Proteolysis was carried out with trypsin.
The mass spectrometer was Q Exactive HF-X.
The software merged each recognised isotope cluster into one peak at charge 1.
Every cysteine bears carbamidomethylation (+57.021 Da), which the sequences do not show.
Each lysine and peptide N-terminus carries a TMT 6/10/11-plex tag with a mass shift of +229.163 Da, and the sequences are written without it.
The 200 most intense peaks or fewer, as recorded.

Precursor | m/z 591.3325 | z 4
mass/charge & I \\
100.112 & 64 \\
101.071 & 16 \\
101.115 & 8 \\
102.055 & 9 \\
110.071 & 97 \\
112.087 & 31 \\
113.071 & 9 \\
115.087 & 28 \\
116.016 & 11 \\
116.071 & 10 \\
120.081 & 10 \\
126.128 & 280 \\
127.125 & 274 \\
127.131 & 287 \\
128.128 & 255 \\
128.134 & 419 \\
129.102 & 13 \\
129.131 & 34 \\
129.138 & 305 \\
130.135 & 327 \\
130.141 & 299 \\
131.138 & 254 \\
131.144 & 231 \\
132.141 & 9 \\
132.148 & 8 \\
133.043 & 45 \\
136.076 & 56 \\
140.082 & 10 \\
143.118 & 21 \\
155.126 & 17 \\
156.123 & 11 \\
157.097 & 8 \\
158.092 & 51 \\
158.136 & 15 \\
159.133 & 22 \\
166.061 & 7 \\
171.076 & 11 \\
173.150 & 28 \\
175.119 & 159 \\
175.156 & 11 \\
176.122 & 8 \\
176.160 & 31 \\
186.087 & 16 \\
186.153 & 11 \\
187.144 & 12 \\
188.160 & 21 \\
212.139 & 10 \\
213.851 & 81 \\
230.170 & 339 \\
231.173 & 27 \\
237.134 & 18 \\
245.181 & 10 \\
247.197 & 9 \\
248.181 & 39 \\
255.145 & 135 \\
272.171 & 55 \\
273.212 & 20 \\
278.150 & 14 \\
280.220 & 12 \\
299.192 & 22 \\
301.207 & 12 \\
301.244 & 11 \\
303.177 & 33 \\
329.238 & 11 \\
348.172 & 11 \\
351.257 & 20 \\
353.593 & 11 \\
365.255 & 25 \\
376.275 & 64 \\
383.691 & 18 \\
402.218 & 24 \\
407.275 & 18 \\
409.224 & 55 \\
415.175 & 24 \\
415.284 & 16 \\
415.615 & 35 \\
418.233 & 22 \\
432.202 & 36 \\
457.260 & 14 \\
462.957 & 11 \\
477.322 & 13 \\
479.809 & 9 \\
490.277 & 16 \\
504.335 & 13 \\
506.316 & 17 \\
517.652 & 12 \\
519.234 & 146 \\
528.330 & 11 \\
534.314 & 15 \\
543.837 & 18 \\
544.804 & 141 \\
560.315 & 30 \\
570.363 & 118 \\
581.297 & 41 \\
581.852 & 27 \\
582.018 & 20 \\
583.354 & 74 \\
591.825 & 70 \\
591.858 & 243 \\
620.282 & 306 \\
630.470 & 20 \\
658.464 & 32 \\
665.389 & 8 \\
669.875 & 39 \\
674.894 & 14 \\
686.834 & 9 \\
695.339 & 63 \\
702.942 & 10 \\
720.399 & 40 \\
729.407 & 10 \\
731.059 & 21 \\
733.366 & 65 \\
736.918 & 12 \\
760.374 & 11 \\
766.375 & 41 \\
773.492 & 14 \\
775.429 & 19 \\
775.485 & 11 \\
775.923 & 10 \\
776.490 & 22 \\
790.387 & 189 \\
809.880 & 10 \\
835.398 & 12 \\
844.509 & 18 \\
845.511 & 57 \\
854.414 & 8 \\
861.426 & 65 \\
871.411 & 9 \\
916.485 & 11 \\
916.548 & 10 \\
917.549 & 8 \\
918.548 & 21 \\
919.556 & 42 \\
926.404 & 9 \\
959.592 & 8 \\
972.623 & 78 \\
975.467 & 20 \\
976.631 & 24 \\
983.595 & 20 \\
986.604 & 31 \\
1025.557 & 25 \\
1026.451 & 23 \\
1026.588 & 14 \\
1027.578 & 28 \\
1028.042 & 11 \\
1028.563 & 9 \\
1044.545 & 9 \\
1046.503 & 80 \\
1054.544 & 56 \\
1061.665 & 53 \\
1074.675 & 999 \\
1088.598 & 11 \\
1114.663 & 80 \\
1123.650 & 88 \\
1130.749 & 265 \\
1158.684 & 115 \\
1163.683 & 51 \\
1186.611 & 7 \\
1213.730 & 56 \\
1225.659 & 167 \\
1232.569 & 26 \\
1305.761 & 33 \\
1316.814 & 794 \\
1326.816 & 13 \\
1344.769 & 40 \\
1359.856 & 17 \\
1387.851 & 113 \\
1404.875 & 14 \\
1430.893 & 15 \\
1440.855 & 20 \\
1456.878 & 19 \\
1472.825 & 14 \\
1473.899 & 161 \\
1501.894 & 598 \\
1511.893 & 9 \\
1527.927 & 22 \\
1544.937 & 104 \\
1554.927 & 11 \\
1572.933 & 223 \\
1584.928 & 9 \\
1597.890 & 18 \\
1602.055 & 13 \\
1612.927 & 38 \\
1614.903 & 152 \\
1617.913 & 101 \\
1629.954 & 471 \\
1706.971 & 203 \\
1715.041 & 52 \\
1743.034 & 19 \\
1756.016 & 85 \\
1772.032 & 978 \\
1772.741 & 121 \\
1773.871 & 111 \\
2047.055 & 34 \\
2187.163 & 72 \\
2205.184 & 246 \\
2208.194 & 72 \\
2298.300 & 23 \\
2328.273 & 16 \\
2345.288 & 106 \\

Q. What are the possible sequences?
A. {"AKKDADANAGLTSCPR": 0.99}

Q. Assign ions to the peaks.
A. 112.09 (immonium R-NH3) | 126.13 (tag reporter) | 127.13 (tag reporter) | 127.13 (tag reporter) | 128.13 (tag reporter) | 128.13 (tag reporter) | 129.13 (tag reporter) | 129.14 (tag reporter) | 130.14 (tag reporter) | 130.14 (tag reporter) | 131.14 (tag reporter) | 131.14 (tag reporter) | 132.14 (tag reporter isotope) | 132.15 (tag reporter isotope) | 133.04 (immonium C(cam)) | 158.09 (y1-NH3) | 175.12 (y1) | 176.12 (y1 isotope) | 230.17 (intact tag) | 231.17 (intact tag isotope) | 255.15 (y2-NH3) | 272.17 (y2) | 273.21 (a1) | 301.21 (b1) | 415.18 (y3-NH3) | 432.20 (y3) | 519.23 (y4) | 620.28 (y5) | 630.47 (a2) | 658.46 (b2) | 733.37 (y6) | 790.39 (y7) | 861.43 (y8) | 975.47 (y9) | 1046.50 (y10) | 1130.75 (b4) | 1232.57 (y12) | 1316.81 (b6) | 1359.86 (a7) | 1387.85 (b7) | 1473.90 (a8) | 1501.89 (b8) | 1544.94 (a9) | 1554.93 (b9-H2O) | 1572.93 (b9) | 1612.93 (b10-NH3) | 1629.95 (b10) | 1715.04 (a11) | 1743.03 (b11)

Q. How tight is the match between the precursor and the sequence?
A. The m/z calculates to 591.3334, so the error is -1.4 ppm.

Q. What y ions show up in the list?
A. y1, y2, y3, y4, y5, y6, y7, y8, y9, y10 and y12.

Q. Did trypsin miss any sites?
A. 2 skipped, after K2 and K3.